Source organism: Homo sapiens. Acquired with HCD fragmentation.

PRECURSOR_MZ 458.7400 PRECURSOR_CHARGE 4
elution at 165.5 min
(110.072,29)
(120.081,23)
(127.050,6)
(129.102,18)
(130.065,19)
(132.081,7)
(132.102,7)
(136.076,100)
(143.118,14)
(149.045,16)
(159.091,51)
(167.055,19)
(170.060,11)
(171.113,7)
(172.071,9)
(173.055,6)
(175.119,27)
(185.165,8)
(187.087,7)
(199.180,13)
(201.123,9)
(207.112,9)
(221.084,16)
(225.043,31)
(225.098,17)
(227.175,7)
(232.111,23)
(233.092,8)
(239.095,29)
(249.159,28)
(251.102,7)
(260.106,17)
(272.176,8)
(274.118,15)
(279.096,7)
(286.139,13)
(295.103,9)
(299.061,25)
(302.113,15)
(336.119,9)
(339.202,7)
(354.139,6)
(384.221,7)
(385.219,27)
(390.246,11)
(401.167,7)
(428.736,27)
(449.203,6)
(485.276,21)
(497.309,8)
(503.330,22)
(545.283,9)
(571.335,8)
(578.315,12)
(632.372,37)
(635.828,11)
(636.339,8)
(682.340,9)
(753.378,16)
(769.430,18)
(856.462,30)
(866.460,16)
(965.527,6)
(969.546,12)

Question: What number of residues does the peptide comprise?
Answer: Residues: 15.

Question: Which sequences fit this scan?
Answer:
- LYDGLDWLSHELSKR (secure, 99%)

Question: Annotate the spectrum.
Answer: 110.072 = H immonium, 136.076 = Y immonium, 143.118 = internal GL-CO, 159.091 = W immonium, 171.113 = internal GL, 173.055 = internal DG, 175.119 = y1, 201.123 = internal LS, 225.098 = internal SH, 249.159 = a2, 251.102 = internal YD-CO, 274.118 = internal DW-CO, 279.096 = internal YD, 286.139 = internal DGL, 302.113 = internal DW, 336.119 = internal YDG, 354.139 = internal SHE, 385.219 = y6 2+, 390.246 = y3, 401.167 = internal DGLD, 428.736 = y7 2+, 449.203 = b4, 485.276 = y8 2+, 503.330 = y4, 578.315 = y9 2+, 632.372 = y5, 635.828 = y10 2+, 769.430 = y6, 856.462 = y7, 969.546 = y8

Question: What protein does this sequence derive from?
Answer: ADP-ribosylation factor 5 (ARF5, P84085), residues 166 to 180.